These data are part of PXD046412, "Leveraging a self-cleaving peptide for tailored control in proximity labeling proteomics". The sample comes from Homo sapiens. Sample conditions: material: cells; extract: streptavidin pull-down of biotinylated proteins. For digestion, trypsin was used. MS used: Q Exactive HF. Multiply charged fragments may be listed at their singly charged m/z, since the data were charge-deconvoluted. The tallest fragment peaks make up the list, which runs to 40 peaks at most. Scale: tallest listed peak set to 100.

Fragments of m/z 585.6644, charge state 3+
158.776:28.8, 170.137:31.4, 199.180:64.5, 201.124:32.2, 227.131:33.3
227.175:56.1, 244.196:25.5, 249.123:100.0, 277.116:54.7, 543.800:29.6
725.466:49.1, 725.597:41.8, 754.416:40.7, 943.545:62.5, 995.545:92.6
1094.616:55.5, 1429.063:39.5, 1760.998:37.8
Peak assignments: 754.416 -> y6 | 995.545 -> y8 | 1094.616 -> y9 | 277.116 -> b2 | 249.123 -> a2
Assignment: FEALTVVIQHLLSER [90%]
Chemical formula: C80H131N21O23 | Calculated mass: 1753.9727 Da | Precursor mass error: -0.7 ppm | Matched intensity: 39% | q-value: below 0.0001 | Protein's organism: Homo sapiens